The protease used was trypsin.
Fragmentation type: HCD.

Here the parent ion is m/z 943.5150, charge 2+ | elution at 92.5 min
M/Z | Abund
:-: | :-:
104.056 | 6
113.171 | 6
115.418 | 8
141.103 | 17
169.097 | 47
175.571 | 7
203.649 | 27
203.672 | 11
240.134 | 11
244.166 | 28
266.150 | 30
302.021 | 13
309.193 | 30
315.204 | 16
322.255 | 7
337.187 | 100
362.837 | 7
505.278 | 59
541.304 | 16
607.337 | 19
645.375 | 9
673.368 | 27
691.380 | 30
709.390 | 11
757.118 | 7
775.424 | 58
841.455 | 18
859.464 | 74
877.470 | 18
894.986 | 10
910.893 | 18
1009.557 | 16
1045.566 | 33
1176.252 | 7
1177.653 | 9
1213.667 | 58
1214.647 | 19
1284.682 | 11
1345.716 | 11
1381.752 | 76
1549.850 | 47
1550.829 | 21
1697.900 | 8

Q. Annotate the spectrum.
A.
ion	m/z
b4	337.187
y15	1381.752
y19²⁺	859.464
b6	505.278
y13	1213.667
y17²⁺	775.424
b2	169.097
y17	1549.850
y11	1045.566
y15²⁺	691.380
b3	266.150
a4	309.193
y2	244.166
b8	673.368
y13²⁺	607.337
y9	877.470
b10	841.455
a2	141.103
y3	315.204
b12	1009.557
y5	541.304
y7	709.390
b16	1345.716
y14	1284.682
internal APA	240.134
y20²⁺	894.986
b14	1177.653
a8	645.375

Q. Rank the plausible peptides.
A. PAPAPAPAPAPAPAPAPEAPK
ID confidence: very high, 99%